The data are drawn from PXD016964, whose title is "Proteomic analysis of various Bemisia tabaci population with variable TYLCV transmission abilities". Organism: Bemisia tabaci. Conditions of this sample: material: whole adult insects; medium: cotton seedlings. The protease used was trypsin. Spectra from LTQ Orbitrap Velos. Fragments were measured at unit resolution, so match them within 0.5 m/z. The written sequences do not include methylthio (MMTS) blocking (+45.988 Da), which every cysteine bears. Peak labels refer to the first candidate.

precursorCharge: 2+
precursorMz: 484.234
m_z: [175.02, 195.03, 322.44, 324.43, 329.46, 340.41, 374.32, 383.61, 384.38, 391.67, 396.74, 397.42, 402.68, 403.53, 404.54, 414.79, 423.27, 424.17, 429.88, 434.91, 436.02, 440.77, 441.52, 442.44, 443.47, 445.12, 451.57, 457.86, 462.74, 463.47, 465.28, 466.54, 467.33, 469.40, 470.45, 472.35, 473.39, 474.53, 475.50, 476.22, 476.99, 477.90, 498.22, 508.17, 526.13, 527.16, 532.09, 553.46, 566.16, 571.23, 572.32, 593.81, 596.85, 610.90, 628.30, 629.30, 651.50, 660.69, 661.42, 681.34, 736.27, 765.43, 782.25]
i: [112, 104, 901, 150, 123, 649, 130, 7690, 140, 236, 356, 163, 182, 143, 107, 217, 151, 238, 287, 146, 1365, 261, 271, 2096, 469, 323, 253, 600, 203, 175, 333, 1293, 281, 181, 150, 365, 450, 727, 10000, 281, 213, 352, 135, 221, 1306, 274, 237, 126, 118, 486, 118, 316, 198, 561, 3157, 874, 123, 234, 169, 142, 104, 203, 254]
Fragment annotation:
442.44 y4
571.23 y5
628.30 y6
383.61 y7++
526.13 b5
508.17 b5-H2O
475.50 precursor-H2O++
443.47 y4 isotope
527.16 b5 isotope
572.32 y5 isotope
629.30 y6 isotope
Assignment: SDHGEPLGR [99%]
Formula: C39H62N14O15 | Calculated mass: 966.4519 Da | Share of listed intensity explained: 63% | Bonds covered: 4 of 8 | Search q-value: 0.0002